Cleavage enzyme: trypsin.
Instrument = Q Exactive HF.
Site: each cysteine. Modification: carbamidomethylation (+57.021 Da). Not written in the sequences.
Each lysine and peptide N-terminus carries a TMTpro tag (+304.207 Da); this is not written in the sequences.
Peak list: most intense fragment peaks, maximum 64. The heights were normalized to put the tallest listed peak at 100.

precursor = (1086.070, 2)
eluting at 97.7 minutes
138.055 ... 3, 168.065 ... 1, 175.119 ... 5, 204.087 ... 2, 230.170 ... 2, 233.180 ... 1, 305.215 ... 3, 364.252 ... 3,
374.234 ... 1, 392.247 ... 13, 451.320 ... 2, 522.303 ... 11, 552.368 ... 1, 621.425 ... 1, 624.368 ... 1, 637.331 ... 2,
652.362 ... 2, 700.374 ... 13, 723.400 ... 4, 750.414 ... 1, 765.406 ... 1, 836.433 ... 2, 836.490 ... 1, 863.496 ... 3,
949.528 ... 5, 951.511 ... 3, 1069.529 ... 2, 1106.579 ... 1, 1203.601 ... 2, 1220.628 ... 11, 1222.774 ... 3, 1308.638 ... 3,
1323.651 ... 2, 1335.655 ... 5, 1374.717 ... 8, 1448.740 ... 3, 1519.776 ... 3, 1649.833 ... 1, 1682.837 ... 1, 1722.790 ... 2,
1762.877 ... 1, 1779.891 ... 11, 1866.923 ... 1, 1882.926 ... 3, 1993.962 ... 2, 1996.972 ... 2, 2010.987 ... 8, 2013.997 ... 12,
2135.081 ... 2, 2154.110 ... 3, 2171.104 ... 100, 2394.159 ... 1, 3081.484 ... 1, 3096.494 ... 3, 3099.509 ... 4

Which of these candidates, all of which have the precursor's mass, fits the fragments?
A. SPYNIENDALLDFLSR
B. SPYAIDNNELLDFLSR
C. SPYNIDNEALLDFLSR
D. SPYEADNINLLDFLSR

Answer B: SPYAIDNNELLDFLSR.

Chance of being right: 99%
Annotation:
ion	m/z
b1	392.247
y4	522.303
y15	1779.891
y10	1220.628
y1	175.119
y11	1335.655
b4	723.400
y13	1519.776
tag ion	305.215
b6	951.511
a1	364.252
y7	863.496
y12	1448.740
b9	1308.638
b3	652.362
y10-NH3	1203.601
y5	637.331
b12	1649.833
y9	1106.579
b5	836.490
y6	750.414
y14	1682.837
a3	624.368
y15-NH3	1762.877